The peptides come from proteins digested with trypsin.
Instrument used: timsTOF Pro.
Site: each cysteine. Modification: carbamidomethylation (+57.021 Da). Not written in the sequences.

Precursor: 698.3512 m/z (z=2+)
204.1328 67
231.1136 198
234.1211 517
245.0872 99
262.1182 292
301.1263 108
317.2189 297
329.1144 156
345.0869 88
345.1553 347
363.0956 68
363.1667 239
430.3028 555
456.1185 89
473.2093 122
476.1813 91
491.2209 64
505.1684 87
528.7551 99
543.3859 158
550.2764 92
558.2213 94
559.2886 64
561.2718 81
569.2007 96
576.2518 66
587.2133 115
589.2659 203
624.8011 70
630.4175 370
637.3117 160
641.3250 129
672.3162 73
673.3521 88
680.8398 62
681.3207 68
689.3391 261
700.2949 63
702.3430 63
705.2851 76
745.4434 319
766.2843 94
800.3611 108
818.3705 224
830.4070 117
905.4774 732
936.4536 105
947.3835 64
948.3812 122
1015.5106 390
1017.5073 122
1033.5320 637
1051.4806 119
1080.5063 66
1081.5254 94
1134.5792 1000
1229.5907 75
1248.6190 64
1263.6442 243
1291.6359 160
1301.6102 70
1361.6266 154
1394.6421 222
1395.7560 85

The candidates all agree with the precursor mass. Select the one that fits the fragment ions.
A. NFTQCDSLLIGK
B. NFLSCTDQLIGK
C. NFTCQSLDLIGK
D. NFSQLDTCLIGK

Chosen: A (NFTQCDSLLIGK). Ion matches (b and y): 14 for A, 6 for B, 9 for C and 6 for D.

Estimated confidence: confident, 99%
What each peak is: 204.13 [y2], 234.12 [a2], 262.12 [b2], 317.22 [y3], 345.09 [int(CDS-H2O)], 345.16 [b3-H2O], 363.10 [int(CDS)], 363.17 [b3], 430.30 [y4], 473.21 [b4-H2O], 476.18 [int(CDSL)], 491.22 [b4], 505.17 [int(TQCD)], 543.39 [y5], 559.29 [y10-NH3++], 630.42 [y6], 641.33 [y11++], 689.34 [p-H2O++], 745.44 [y7], 766.28 [b6], 905.48 [y8], 948.38 [b8-H2O], 1015.51 [y9-H2O], 1033.53 [y9], 1134.58 [y10], 1263.64 [y11-H2O]